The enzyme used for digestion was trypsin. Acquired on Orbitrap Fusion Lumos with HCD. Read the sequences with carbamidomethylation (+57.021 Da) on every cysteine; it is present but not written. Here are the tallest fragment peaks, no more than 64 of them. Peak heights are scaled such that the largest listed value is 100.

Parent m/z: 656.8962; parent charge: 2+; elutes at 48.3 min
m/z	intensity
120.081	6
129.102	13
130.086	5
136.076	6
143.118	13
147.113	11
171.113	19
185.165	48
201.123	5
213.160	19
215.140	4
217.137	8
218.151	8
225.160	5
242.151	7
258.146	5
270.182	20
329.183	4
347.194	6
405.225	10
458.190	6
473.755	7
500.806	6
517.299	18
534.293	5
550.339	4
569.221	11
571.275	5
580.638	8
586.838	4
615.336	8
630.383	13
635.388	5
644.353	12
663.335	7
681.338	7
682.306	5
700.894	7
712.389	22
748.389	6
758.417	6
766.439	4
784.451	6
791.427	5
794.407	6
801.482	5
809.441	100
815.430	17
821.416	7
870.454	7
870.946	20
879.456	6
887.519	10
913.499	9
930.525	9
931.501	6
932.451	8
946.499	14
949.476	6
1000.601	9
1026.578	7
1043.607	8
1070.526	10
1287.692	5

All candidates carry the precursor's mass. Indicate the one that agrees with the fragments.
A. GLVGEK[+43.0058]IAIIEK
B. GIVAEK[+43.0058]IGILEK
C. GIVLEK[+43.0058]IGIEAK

C
Compare the matched b and y ions: 4 for A, 4 for B and 10 for C.

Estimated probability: 0.90
Fragment matches:
m/z 129.10: y1-H2O
m/z 130.09: y1-NH3
m/z 143.12: a2
m/z 147.11: y1
m/z 171.11: b2
m/z 201.12: y2-NH3
m/z 218.15: y2
m/z 270.18: b3
m/z 329.18: y3-H2O
m/z 347.19: y3
m/z 517.30: y5
m/z 630.38: y6
m/z 784.45: y7-NH3
m/z 801.48: y7
m/z 913.50: y8-NH3
m/z 930.53: y8
m/z 1026.58: y9-NH3
m/z 1043.61: y9